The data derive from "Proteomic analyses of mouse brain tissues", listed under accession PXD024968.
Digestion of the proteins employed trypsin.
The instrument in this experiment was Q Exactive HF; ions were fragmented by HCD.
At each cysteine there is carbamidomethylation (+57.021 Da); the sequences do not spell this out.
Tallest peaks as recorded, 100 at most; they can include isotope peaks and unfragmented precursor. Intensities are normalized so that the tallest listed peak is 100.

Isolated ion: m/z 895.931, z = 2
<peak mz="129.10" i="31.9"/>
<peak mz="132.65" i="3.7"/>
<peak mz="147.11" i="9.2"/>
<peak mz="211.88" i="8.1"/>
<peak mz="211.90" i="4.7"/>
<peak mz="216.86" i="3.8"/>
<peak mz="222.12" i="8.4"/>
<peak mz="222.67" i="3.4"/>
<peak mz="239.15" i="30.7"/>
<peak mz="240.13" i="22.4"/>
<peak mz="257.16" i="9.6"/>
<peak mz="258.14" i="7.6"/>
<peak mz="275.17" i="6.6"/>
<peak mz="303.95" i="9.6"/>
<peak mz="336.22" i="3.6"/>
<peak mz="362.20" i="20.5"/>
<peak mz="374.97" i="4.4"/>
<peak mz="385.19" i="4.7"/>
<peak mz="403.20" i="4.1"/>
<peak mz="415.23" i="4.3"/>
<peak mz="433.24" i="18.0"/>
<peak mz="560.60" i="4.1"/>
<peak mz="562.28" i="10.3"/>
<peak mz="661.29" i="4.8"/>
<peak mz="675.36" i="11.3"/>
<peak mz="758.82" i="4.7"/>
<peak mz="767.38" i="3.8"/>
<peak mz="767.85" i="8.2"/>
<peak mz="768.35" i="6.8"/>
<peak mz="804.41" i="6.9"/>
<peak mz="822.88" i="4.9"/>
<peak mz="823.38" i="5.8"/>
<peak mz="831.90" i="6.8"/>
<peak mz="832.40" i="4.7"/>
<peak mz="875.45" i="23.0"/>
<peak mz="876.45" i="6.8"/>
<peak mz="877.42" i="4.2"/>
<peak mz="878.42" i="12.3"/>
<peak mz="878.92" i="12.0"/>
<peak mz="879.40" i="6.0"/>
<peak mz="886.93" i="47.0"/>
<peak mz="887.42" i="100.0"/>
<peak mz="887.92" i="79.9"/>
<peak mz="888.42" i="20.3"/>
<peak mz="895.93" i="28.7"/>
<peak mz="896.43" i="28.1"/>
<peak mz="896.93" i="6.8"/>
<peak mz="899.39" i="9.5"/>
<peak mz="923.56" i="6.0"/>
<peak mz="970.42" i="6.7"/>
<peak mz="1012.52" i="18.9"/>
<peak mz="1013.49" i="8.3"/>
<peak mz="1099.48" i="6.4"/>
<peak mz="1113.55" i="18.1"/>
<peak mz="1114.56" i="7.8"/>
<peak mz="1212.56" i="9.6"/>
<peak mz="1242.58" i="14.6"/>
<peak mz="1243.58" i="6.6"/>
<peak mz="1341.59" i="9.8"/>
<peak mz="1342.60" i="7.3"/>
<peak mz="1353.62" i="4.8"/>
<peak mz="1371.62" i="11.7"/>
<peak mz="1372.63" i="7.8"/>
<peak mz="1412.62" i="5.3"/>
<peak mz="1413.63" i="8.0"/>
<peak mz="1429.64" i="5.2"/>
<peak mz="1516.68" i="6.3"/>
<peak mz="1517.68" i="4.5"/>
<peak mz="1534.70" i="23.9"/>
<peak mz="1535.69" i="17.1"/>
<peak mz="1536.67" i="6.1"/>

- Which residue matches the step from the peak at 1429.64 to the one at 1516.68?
  The residue matching the gap of 87.04 is serine (S), residue mass 87.03.

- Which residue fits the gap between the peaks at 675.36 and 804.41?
  Between the peaks lies a gap of 129.05, matching glutamate (E), for which the residue mass is 129.04.

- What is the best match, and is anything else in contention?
  1. QKYEETHAELEASQK - 0.99

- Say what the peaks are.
  - prec-NH3^2, 887.42
- prec-NH3^2 M+1, 887.92
- prec-H2O^2, 886.93
- y1-H2O, 129.10
- b2-H2O, 239.15
- prec^2, 895.93
- prec^2 M+1, 896.43
- y13, 1534.70
- y8, 875.45
- b2-NH3, 240.13
- y3, 362.20
- prec-NH3^2 M+2, 888.42
- y9, 1012.52
- y10, 1113.55
- y4, 433.24
- y13 M+1, 1535.69
- y11, 1242.58
- y12, 1371.62
- y6, 675.36
- y5, 562.28
- b11-NH3, 1341.59
- b2, 257.16
- b10-NH3, 1212.56
- b7-NH3, 899.39
- y1, 147.11
- y13^2, 767.85
- b12-NH3 M+1, 1413.63
- y12 M+1, 1372.63
- y10 M+1, 1114.56
- y2-NH3, 258.14
- b11-NH3 M+1, 1342.60
- y7, 804.41
- y13^2 M+1, 768.35
- y8 M+1, 876.45
- y14^2, 831.90
- prec^2 M+2, 896.93
- b8-NH3, 970.42
- y2, 275.17
- b9-NH3, 1099.48
- b13, 1516.68
- y14-NH3^2, 823.38
- b12-NH3, 1412.62
- b12, 1429.64
- b14^2, 822.88
- b5-NH3, 661.29
- y12-H2O, 1353.62
- y14^2 M+1, 832.40
- b13 M+1, 1517.68
- y4-H2O, 415.23
- b3-NH3, 403.20